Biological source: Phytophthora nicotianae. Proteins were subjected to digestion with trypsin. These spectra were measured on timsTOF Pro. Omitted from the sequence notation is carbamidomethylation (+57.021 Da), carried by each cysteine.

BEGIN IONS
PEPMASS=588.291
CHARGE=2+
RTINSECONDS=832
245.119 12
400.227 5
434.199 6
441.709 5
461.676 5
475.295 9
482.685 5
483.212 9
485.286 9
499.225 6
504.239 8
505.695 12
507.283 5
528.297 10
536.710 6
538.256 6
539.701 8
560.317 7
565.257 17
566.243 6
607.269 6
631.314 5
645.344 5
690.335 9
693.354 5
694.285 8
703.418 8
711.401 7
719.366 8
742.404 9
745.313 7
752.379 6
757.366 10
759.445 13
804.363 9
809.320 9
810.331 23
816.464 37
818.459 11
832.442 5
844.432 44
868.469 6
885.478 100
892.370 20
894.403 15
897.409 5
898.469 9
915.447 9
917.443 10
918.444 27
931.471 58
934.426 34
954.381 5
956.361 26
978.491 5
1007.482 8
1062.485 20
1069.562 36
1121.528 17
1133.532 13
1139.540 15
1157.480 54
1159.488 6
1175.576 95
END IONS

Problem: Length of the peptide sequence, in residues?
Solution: 10 residues long.

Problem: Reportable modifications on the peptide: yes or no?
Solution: No, nothing to report.

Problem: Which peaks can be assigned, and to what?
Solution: 934.426 y8; 1062.485 y9; 485.286 b4; 844.432 b7; 931.471 b8; 711.401 b6-H2O; 1175.576 parent

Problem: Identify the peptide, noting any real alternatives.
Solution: IQSRPFDSPE
Estimated probability: 0.99

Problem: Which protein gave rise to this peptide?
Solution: Mitochondrial carrier protein (L917_04482, W2LM33), residues 243 to 252 (shared; other genes: 2).